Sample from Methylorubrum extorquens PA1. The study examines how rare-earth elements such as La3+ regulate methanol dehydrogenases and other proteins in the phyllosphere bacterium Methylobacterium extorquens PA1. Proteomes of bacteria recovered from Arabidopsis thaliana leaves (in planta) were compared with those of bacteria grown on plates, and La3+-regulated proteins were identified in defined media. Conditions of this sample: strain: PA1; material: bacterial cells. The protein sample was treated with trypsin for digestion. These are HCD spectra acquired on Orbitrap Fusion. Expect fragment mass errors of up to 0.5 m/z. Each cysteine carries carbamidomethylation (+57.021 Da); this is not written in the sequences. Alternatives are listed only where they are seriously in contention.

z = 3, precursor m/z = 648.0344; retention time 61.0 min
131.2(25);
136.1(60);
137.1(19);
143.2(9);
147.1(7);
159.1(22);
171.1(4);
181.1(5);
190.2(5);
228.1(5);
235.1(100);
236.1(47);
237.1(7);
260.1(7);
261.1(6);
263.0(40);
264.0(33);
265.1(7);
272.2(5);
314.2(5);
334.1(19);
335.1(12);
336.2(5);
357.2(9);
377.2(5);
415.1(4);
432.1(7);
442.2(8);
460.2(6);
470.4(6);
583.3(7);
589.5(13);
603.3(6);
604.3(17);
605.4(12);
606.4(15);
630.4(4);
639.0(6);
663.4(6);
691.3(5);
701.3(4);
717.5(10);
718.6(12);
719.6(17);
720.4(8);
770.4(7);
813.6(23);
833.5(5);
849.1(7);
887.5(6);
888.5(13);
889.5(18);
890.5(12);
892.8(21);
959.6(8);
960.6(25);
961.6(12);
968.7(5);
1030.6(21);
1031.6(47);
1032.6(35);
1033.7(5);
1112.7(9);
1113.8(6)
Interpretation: SASASTIIVGDKNVELPIK
Probability: 99%
Mods: none
Precursor mass error: +1.6 ppm
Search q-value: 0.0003
Measured neutral mass: 1941.081 Da
Order not shown by the fragments: S1-A2, S5-T6, D11-E15
Annotated peaks: 131.2 is a2, 147.1 is y1, 159.1 is b2, 228.1 is b3-18, 260.1 is y2, 357.2 is y3, 470.4 is y4, 606.4 is y11^2, 719.6 is y13^2, 813.6 is y15^2, 849.1 is y16^2, 887.5 is b10, 889.5 is b18-18^2, 892.8 is y17^2, 1112.7 is y10, 1113.8 is y10 13C